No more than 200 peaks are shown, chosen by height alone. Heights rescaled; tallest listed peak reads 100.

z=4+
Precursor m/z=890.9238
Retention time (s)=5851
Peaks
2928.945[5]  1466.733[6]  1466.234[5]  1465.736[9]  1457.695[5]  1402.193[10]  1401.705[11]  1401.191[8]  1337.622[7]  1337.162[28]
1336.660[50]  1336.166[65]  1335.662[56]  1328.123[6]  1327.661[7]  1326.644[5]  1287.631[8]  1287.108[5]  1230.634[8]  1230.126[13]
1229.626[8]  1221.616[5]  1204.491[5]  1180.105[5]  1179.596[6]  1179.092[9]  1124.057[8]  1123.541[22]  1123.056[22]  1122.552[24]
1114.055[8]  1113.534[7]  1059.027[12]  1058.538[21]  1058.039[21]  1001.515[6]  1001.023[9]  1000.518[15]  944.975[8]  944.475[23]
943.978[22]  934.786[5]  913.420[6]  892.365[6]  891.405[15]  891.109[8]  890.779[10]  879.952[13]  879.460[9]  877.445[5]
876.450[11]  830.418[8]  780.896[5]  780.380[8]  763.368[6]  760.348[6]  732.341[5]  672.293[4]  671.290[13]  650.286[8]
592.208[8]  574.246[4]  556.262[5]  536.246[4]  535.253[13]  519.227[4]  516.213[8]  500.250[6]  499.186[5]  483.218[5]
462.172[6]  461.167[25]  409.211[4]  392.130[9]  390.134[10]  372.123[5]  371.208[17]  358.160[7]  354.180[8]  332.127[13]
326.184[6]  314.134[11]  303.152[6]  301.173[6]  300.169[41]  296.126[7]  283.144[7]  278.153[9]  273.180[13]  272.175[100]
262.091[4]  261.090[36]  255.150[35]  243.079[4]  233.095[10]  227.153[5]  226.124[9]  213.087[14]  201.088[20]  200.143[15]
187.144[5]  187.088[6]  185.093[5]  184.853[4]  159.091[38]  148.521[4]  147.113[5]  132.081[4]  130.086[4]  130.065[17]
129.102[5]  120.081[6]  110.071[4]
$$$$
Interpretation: WLAEMEMPDTLEDLEVVQHRFDILDQEMK - 99%
Modifications: none; Monoisotopic mass: 3559.6673 Da; Precursor error: -0.3 ppm; Matched intensity: 73%; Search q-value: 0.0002; Species: Homo sapiens; Observed mass: 3559.666 Da; Residues the ladder does not order: W1-L2, M5-E6, Q18-D22, Q26-E27
What each peak is:
  110.07 H immonium
  120.08 F immonium
  129.10 y1-H2O
  130.09 y1-NH3
  147.11 y1
  159.09 W immonium
  185.09 internal PD-CO
  201.09 internal AE
  213.09 internal PD
  233.10 internal EM-CO
  243.08 internal EM-H2O
  261.09 internal EM
  262.09 internal EM M+1
  272.18 a2
  273.18 a2 M+1
  278.15 y2
  296.13 internal PDT-H2O
  300.17 b2
  301.17 b2 M+1
  314.13 internal PDT
  332.13 internal AEM
  358.16 internal LED
  371.21 b3
  372.12 internal EME-H2O
  390.13 internal EME
  392.13 internal MEM
  461.17 internal AEME
  462.17 internal AEME M+1
  500.25 b4
  535.25 y4
  556.26 internal HRFD
  650.29 y5
  671.29 internal PDTLED
  672.29 internal PDTLED M+1
  732.34 a6
  760.35 b6
  763.37 y6
  780.38 y12^2
  876.45 y7
  879.46 y14^2
  943.98 y15^2
  944.48 y15^2 M+1
  944.98 y15^2 M+2
  1000.52 y16^2
  1001.02 y16^2 M+1
  1058.04 y17^2
  1058.54 y17^2 M+1
  1113.53 y18-H2O^2
  1114.06 y18-NH3^2
  1122.55 y18^2
  1123.06 y18^2 M+1
  1179.09 y19^2
  1179.60 y19^2 M+1
  1180.11 y19^2 M+2
  1204.49 b10
  1229.63 y20^2
  1230.13 y20^2 M+1
  1230.63 y20^2 M+2
  1287.11 y21^2
  1326.64 y22-H2O^2
  1335.66 y22^2
  1336.17 y22^2 M+1
  1336.66 y22^2 M+2
  1337.16 y22^2 M+3
  1401.19 y23^2
  1401.71 y23^2 M+1

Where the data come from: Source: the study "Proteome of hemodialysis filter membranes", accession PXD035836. Sample source (organism): Homo sapiens. Enzyme used for proteolysis: trypsin. Fragmentation was done with HCD.